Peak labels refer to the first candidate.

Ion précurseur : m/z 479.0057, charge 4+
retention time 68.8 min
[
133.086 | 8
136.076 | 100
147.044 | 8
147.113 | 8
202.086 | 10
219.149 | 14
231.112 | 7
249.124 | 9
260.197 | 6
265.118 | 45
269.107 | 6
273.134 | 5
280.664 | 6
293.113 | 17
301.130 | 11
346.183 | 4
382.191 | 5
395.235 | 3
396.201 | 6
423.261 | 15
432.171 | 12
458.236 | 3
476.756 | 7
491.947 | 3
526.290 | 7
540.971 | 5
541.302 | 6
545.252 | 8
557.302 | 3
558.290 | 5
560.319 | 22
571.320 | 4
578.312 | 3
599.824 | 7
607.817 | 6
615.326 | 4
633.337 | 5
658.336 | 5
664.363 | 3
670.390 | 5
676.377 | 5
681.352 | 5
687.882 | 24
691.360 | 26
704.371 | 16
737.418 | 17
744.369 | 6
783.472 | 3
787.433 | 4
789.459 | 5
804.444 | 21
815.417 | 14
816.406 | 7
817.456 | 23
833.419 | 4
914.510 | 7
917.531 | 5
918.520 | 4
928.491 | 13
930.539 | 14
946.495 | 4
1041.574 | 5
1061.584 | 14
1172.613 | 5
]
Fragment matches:
- imm Y, 136.08
- y(1), 147.11
- y(2), 260.20
- a(2), 265.12
- MH internal, 269.11
- HY-CO internal, 273.13
- y(4)²⁺, 280.66
- b(2), 293.11
- HY internal, 301.13
- y(5)²⁺, 346.18
- LMH internal, 382.19
- y(3), 423.26
- MHY internal, 432.17
- TREA internal, 458.24
- y(12)³⁺, 491.95
- y(13)³⁺, 540.97
- y(13)³⁺ M+1, 541.30
- LMHY internal, 545.25
- y(4), 560.32
- y(11)²⁺, 687.88
- y(5), 691.36
- y(12)²⁺, 737.42
- y(6), 804.44
- y(7), 917.53
Best hit: YEFVTREALLMHYLK (secure)
Chemical formula: C90H137N21O23S | Cleavages seen: 10 of 14 | Protein's organism: Homo sapiens | Precursor neutral mass: 1911.994 Da | Stretches of unproven order: Y1-E2, T5-A8

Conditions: Species of origin: Homo sapiens. Sample details: strain: U2OS; treatment: hydroxyurea; time: 24 h; extract: His10-SUMO-2 conjugate purification (denaturing). Peptides were generated by digestion with trypsin. The technique used to fragment the peptides was HCD.